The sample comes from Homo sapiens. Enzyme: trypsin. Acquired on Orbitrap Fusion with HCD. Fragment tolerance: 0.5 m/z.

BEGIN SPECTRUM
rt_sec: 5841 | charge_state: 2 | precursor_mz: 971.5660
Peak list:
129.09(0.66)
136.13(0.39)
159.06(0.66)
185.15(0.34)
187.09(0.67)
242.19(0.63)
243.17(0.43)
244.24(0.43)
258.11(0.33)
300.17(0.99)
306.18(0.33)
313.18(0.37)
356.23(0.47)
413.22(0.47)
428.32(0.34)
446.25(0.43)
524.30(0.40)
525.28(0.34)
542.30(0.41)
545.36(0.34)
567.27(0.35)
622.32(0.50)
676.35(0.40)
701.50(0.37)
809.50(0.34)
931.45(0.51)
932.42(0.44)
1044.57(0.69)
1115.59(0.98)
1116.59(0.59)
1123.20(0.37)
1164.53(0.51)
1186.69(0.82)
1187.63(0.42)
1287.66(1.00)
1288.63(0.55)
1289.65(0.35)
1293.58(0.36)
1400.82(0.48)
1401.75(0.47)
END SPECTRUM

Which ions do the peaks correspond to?
446.25 -> y_4; 545.36 -> y_5; 701.50 -> y_7; 931.45 -> y_9; 1044.57 -> y_10; 1115.59 -> y_11; 1186.69 -> y_12; 1287.66 -> y_13; 1400.82 -> y_14; 187.09 -> b_2; 300.17 -> b_3; 413.22 -> b_4; 542.30 -> b_5; 129.09 -> y_1-H2O; 428.32 -> y_4-H2O; 524.30 -> b_5-H2O; 809.50 -> b_8-H2O; 159.06 -> a_2; 1116.59 -> y_11 isotope; 1187.63 -> y_12 isotope; 1288.63 -> y_13 isotope; 1401.75 -> y_14 isotope

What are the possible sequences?
SVLLELTAALTEGVVNGKK
Probability correct: 0.99
Lower-ranked matches: none